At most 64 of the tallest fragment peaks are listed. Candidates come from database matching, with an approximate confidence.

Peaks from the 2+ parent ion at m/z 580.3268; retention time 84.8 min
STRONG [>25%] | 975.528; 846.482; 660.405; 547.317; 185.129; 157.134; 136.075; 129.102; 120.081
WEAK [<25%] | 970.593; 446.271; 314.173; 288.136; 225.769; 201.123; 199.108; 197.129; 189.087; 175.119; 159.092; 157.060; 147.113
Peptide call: ALEWLTLASR
Chance of being right: 0.99
Runners-up: -
Chemical formula: C53H86N14O15
Monoisotopic mass: 1158.6397 Da
Error: -0.6 ppm
Matched intensity: 67%
Bonds covered: 6 of 9
Taxon: Solanum lycopersicum
Observed mass: 1158.639 Da
Order taken from the database: A1-L2, L7-S9
Annotation: 157.134 (a2), 159.092 (imm(W)), 175.119 (y1), 185.129 (b2), 314.173 (b3), 446.271 (y4), 547.317 (y5), 660.405 (y6), 846.482 (y7), 975.528 (y8)

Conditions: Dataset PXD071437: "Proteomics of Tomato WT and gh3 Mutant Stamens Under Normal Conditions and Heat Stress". organism=Solanum lycopersicum. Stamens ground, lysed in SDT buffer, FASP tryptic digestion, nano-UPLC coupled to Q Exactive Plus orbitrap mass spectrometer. Proteins were proteolysed with trypsin.